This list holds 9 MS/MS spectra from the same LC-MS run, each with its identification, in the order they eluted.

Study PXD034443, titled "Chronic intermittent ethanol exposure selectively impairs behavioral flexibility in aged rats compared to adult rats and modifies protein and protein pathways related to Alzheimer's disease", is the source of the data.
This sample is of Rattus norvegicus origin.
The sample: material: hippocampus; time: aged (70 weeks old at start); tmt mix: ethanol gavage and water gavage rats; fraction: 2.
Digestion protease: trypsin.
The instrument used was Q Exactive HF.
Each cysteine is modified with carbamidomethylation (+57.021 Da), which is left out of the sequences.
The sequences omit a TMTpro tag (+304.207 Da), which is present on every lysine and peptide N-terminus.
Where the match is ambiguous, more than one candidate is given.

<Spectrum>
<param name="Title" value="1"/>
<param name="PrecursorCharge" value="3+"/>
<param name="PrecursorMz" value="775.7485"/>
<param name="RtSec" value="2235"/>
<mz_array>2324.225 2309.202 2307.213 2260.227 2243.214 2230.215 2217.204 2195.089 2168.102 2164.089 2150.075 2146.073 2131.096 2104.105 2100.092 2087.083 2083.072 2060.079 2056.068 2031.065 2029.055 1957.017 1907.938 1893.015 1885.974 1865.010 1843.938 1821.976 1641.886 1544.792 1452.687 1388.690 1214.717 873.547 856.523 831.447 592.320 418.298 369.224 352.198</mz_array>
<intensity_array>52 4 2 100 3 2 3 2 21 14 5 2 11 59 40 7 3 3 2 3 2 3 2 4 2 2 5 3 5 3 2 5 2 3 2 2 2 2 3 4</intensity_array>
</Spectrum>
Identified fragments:
  352.20 y3-NH3
  369.22 y3
  418.30 b1
  831.45 y9-CH4SO
  856.52 b5-NH3
  873.55 b5
  1388.69 y15-CH4SO
  1452.69 y15
  1544.79 y16-CH4SO
  1641.89 b14
  1821.98 b16-CH4SO
  1843.94 y19-CH4SO
  1885.97 b16
  1893.02 b17-CH4SO
  1907.94 y19
  1957.02 b17
Match: IVAERPGTNSTGPGPM[+15.9949]APPR [0.90]
Monoisotopic mass: 2324.2232 Da

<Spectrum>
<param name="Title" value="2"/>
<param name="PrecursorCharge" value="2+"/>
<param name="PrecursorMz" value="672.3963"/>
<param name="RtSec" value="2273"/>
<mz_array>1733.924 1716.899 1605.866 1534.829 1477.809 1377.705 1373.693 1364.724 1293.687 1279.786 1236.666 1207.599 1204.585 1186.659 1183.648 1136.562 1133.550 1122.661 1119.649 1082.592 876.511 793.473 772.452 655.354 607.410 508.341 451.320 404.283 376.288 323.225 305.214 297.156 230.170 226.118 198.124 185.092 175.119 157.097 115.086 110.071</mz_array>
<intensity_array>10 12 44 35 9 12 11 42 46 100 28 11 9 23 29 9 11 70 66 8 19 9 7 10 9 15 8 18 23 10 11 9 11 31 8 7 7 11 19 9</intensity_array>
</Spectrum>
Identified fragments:
  305.21 tag ion
  376.29 a1
  404.28 b1
  451.32 y1
  508.34 y2
  607.41 y3
  772.45 b5-CH4SO
  793.47 y5
  876.51 y6-CH4SO
Match: VM[+15.9949]GEVGK [0.90]
Monoisotopic mass: 1342.7776 Da | Source protein: ATP-citrate synthase (Acly, P16638)

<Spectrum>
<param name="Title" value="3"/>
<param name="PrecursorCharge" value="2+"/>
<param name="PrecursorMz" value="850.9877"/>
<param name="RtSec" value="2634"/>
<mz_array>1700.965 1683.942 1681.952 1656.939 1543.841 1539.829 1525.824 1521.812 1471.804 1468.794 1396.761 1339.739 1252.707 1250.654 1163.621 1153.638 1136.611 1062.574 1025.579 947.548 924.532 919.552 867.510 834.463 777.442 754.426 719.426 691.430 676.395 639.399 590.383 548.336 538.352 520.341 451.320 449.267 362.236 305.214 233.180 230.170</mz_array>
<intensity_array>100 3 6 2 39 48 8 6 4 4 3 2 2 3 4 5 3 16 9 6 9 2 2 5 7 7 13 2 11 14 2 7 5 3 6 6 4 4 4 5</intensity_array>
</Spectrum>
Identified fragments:
  305.21 tag ion
  362.24 b1
  449.27 b2
  451.32 y1
  520.34 a3
  538.35 y2
  548.34 b3
  639.40 y3
  676.40 b4
  754.43 y4
  777.44 b5
  834.46 b6
  867.51 y5
  919.55 a7
  924.53 y6
  947.55 b7
  1025.58 y7
  1062.57 b8
  1136.61 y8-NH3
  1153.64 y8
  1163.62 b9
  1250.65 b10
  1252.71 y9
  1339.74 y10
  1700.97 p
Match: GSVQTGLDTSK [0.99]
Monoisotopic mass: 1699.9602 Da | Source protein: Perilipin 4 (Plin4, M0R7S5)

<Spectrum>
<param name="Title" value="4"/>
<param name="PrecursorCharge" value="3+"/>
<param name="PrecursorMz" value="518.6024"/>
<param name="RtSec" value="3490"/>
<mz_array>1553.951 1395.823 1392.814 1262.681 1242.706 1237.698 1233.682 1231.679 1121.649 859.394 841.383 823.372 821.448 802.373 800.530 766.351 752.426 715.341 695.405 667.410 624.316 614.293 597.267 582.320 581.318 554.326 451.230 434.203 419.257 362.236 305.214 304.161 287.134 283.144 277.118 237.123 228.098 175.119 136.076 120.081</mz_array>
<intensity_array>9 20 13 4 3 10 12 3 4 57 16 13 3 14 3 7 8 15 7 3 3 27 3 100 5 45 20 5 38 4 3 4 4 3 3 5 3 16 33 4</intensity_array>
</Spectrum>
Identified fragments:
  120.08 immonium F
  136.08 immonium Y
  175.12 y1
  277.12 int FE
  287.13 y2-NH3
  304.16 y2
  305.21 tag ion
  362.24 b1
  419.26 b2
  434.20 y3-NH3
  451.23 y3
  554.33 a3
  582.32 b3
  597.27 y4-NH3
  614.29 y4
  667.41 a4
  695.41 b4
  715.34 y5
  752.43 b5
  802.37 y6
  821.45 b6-H2O
  841.38 y7-H2O
  859.39 y7
Match: GGYIGSTYFER [0.99]
Monoisotopic mass: 1552.7846 Da

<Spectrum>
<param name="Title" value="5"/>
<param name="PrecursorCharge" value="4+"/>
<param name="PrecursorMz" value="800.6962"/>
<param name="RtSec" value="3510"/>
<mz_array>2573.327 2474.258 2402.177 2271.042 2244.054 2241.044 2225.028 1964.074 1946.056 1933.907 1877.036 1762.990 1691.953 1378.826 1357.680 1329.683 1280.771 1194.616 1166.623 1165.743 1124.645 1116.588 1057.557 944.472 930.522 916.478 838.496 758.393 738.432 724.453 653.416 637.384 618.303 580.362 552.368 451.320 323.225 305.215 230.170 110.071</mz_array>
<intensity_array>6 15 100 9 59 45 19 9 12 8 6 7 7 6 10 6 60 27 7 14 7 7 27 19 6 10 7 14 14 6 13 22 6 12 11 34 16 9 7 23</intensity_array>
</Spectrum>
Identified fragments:
  305.22 tag ion
  451.32 y1
  552.37 y2
  653.42 y3
  724.45 y4
  838.50 y5
  1165.74 b5
  1280.77 b6
Match: SDILKDPPSEANSIQSANATTK [0.90]
Monoisotopic mass: 3198.7554 Da

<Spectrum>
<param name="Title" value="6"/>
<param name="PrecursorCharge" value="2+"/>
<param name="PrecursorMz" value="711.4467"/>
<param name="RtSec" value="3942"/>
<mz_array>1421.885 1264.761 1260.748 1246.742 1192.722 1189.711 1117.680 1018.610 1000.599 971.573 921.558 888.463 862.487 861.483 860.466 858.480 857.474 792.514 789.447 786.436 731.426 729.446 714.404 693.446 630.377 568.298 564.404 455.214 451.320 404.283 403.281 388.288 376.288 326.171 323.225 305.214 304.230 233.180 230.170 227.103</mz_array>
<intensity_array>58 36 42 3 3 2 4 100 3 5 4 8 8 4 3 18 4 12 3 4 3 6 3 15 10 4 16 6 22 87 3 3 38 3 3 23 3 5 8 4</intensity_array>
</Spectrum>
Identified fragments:
  227.10 int PE
  305.21 tag ion
  326.17 int PEV
  376.29 a1
  404.28 b1
  451.32 y1
  455.21 int PEVE
  564.40 y2
  568.30 int PEVEL
  630.38 b3
  693.45 y3
  729.45 b4
  792.51 y4
  858.48 b5
  921.56 y5
  971.57 b6
  1000.60 y6-H2O
  1018.61 y6
  1421.89 p
Match: VPEVELK [0.99]
Monoisotopic mass: 1420.8787 Da | Source protein: Adenosylhomocysteinase-like 2 (Ahcyl2, A0A8I6ABA9)

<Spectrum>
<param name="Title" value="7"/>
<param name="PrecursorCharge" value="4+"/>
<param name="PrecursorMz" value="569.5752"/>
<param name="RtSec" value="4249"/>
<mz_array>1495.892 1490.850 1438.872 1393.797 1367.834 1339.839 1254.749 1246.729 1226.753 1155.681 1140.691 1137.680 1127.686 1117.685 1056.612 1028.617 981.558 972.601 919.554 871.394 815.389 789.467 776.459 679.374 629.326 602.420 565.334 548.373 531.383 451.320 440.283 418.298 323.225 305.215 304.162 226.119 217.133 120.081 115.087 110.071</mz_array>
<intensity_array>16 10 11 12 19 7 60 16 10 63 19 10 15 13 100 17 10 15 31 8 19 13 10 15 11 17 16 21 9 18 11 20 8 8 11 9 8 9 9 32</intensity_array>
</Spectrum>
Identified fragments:
  305.22 tag ion
  418.30 b1
  451.32 y1
  531.38 b2
  602.42 b3
  776.46 y4
Match: LIAPVADDETAVPNNK [0.90]
Monoisotopic mass: 2274.2717 Da | Source protein: L-lactate dehydrogenase B chain (Ldhb, P42123)

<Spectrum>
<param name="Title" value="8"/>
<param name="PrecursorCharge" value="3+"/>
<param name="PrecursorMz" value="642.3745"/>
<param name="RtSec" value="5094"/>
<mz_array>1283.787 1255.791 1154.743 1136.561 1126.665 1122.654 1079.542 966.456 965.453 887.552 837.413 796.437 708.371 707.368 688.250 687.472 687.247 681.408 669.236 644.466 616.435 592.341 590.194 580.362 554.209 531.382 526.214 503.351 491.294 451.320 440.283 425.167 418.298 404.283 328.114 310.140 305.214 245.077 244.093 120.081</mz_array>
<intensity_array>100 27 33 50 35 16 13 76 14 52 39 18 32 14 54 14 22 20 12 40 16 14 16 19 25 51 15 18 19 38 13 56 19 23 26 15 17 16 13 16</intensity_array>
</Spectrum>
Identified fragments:
  305.21 tag ion
  418.30 b1
  451.32 y1
  531.38 b2
  580.36 y2
  644.47 b3
  681.41 y3
  796.44 y4
  887.55 b5
  1136.56 y7-NH3
Match: LLIQDLEDTEK [0.99]
Monoisotopic mass: 1924.1014 Da
Further peaks fit a co-eluting peptide: WTDEELGVPPDDED, charge 3, m/z 640.96; its peaks: y5 590.19, b2 592.34, y6 687.25, b3 707.37, b5 965.45

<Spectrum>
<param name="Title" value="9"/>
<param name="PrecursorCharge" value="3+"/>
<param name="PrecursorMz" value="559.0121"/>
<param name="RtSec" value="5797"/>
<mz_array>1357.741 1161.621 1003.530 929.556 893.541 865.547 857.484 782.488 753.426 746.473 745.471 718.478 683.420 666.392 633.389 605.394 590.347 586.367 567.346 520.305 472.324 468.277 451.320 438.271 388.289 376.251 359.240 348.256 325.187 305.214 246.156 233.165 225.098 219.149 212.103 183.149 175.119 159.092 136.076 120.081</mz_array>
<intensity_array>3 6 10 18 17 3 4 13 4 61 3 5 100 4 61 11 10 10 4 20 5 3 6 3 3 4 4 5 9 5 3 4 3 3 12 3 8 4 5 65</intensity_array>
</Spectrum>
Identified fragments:
  120.08 immonium F
  175.12 y1
  212.10 int PN
  246.16 y2
  305.21 tag ion
  325.19 int PNI
  348.26 a1
  359.24 y3
  376.25 b1
  438.27 int PNIL
  472.32 y4
  520.31 b3
  586.37 y5
  605.39 a4
  633.39 b4
  666.39 y6-NH3
  683.42 y6
  718.48 a5
  746.47 b5
  782.49 y7
  865.55 a6
  893.54 b6
  929.56 y8
Match: ASGLLFVPNILAR [0.99]
Monoisotopic mass: 1674.0153 Da | Source protein: Endonuclease (Endog, A6JTV7)